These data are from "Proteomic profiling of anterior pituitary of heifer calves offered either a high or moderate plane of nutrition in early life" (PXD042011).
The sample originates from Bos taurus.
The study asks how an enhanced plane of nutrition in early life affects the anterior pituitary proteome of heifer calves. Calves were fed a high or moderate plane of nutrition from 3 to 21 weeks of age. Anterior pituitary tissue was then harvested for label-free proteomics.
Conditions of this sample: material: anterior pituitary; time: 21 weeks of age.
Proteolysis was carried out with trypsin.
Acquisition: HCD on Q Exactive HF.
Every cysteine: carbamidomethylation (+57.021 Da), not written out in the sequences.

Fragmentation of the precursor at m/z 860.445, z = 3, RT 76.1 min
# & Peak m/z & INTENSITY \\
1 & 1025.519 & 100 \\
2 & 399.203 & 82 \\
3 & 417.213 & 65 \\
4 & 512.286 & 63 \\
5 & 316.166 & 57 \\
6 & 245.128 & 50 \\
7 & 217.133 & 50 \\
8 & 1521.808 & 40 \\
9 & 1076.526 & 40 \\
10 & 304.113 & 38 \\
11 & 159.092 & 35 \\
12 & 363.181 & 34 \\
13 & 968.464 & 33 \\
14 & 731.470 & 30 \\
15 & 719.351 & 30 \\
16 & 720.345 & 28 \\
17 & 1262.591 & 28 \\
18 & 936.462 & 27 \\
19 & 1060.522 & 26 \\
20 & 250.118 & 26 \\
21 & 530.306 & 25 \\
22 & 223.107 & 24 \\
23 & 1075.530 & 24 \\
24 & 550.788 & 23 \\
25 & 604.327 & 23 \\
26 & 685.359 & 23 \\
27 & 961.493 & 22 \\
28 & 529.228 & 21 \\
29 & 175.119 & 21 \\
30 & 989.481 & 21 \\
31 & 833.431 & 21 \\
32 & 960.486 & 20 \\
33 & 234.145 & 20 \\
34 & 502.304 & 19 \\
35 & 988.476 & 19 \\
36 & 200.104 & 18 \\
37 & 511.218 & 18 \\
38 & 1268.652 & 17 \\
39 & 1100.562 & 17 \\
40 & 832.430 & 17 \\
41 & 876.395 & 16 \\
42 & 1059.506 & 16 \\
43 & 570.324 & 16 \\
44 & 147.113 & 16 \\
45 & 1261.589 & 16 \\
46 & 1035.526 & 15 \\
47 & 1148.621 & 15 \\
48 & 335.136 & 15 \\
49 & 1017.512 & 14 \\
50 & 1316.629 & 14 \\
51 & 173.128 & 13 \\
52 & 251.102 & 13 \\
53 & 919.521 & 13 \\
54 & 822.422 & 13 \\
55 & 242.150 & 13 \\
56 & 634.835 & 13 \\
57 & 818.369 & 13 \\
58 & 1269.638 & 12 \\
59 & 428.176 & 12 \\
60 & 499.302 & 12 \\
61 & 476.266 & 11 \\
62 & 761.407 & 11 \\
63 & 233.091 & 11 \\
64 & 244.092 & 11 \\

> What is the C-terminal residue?
Arginine (R)

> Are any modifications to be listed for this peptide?
None to report.

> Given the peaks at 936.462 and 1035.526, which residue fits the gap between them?
The step is 99.064; valine (V) has residue mass 99.068 and matches it.

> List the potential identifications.
PFATIPSNETPLYLVNHGEAGPVR 99%

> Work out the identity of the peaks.
y19++ (1025.519); b4-H2O (399.203); b4 (417.213); b5-H2O (512.286); b3 (316.166); b2 (245.128); a2 (217.133); y14 (1521.808); b20++ (1076.526); y18-NH3++ (968.464); y9 (936.462); b5 (530.306); y7 (685.359); internal-PSNET (529.228); y1 (175.119); a5 (502.304); b12 (1268.652); y10 (1035.526); y11 (1148.621); y10-H2O (1017.512); y8 (822.422); internal-PSNE (428.176); y5 (499.302); y14++ (761.407); internal-NE (244.092)

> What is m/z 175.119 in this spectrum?
m/z 175.119 represents y1, namely the last residue (R), charge 1+.

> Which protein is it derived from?
SEC24 homolog D, COPII coat complex component (SEC24D, A0AAA9TZY5), residues 339 to 362.